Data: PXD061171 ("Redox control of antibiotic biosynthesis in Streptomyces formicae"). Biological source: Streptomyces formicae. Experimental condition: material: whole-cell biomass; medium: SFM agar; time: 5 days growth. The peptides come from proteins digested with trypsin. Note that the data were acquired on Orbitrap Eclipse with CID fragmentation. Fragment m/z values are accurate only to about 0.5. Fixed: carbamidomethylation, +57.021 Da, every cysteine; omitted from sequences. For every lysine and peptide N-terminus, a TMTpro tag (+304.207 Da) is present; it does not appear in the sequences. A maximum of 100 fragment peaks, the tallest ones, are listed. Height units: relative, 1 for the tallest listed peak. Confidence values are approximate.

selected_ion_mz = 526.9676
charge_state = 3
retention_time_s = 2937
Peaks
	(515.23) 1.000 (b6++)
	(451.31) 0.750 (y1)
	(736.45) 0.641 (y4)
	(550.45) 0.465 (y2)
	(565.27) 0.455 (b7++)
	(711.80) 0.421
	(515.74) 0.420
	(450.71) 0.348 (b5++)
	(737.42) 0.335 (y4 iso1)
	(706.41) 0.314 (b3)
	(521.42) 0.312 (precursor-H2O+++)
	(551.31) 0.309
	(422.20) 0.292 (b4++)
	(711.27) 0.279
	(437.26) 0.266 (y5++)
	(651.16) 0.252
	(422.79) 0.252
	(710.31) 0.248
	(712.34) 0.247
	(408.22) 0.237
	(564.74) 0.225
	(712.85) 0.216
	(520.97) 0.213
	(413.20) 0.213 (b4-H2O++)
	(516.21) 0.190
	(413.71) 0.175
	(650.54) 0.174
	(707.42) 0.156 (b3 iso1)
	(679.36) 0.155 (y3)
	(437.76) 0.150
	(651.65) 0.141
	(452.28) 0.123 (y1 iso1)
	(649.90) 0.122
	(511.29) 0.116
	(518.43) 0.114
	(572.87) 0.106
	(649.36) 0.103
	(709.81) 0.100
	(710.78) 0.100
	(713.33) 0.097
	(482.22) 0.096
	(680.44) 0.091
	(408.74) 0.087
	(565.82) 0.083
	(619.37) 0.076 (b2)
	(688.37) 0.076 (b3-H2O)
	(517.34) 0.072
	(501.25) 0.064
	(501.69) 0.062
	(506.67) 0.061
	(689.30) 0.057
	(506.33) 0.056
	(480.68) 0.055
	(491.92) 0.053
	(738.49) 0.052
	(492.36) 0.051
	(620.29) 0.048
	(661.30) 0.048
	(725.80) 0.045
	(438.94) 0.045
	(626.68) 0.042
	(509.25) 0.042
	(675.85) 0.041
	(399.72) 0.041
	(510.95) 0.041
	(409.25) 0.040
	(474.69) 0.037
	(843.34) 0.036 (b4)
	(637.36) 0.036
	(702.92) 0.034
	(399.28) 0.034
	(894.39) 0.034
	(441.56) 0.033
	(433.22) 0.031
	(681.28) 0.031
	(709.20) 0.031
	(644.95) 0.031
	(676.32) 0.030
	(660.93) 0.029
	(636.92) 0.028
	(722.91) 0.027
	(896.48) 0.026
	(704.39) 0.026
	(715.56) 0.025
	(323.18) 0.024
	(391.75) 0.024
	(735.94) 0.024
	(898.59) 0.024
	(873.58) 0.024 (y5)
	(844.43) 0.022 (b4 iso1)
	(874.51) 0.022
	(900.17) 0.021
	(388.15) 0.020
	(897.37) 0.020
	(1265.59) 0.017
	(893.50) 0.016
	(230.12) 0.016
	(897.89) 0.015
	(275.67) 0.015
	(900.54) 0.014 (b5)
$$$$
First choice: QWSHGEVK
Confidence: confident
Next best: n/a
Modified residues: only the fixed ones; Matched intensity: 46%; Source protein: DNA-directed RNA polymerase subunit beta' (rpoC, A0ABY3WDV2); Protein's organism: Streptomyces formicae; Order taken from the database: Q1-W2